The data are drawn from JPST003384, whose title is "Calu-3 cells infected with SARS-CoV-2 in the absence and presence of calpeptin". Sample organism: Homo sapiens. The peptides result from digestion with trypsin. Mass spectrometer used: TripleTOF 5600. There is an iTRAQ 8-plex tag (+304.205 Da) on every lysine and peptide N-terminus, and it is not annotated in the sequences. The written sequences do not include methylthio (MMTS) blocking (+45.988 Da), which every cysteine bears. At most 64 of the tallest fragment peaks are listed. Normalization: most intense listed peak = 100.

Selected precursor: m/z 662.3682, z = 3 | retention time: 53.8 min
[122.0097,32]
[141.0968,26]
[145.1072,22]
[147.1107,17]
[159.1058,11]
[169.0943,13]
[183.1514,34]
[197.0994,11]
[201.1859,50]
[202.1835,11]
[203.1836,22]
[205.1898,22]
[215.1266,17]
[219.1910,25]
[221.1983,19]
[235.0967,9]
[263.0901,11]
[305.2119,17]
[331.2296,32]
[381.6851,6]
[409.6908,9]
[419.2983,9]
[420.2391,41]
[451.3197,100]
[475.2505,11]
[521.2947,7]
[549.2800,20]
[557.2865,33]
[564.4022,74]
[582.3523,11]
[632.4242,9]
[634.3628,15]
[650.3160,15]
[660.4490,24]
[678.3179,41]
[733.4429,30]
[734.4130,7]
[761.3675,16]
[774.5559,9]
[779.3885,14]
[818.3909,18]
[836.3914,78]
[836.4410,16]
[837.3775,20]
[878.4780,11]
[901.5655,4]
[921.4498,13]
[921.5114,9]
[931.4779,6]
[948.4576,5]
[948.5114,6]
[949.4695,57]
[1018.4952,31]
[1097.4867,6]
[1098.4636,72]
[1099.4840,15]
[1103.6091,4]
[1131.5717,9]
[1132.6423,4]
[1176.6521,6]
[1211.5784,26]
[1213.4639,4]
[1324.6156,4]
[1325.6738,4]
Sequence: DEETGLCLLPLK
Posterior probability: 99%
Mods: only the fixed ones
Theoretical neutral mass: 1984.0834 Da
Intensity explained: 46%
Bond coverage: 10 of 11
Source protein: Desmoplakin (DSP, P15924)
Position in protein: 2436-2447
Neutral mass: 1984.083 Da
Peaks accounted for:
intact tag 305.2119
y3(2+) 331.2296
b1 420.2391
y1 451.3197
a2 521.2947
b2 549.2800
y2 564.4022
b3 678.3179
b4-18 761.3675
b5-18 818.3909
b5 836.3914
b6-18 931.4779
b6 949.4695
b7 1098.4636
b8 1211.5784